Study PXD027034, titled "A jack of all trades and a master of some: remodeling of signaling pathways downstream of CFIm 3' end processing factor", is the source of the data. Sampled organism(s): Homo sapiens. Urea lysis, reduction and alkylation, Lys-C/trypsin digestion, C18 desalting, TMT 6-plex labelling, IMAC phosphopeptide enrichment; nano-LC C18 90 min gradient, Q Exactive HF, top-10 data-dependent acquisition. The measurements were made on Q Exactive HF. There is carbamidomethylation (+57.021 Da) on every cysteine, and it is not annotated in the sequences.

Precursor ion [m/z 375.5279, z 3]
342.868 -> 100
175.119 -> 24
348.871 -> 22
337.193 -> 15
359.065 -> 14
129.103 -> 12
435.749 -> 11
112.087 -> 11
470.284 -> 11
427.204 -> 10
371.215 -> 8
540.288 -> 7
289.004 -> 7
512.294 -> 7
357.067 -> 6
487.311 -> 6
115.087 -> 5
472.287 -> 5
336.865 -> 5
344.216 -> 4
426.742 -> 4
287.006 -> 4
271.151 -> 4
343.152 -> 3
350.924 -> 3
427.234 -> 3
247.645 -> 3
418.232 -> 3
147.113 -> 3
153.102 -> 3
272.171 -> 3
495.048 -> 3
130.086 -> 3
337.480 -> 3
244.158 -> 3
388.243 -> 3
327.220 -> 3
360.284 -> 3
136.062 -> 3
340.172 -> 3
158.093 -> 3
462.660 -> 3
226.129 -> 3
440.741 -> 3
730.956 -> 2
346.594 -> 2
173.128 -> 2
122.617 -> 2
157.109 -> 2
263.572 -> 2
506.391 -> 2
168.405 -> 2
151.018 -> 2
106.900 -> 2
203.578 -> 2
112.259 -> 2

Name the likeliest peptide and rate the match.
RNS(+79.97)SIVGRR
Confidence in the match: high

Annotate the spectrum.
112.087 [immonium R-NH3] | 157.109 [y1-H2O] | 158.093 [y1-NH3] | 175.119 [y1] | 244.158 [y4++] | 271.151 [b2] | 340.172 [b3-H3PO4] | 342.868 [parent-H3PO4+++] | 344.216 [y6++] | 371.215 [y3-NH3] | 388.243 [y3] | 426.742 [b8-H3PO4++] | 427.204 [b4-H3PO4] | 435.749 [y8-H3PO4++] | 470.284 [y4-NH3] | 487.311 [y4] | 540.288 [b5-H3PO4]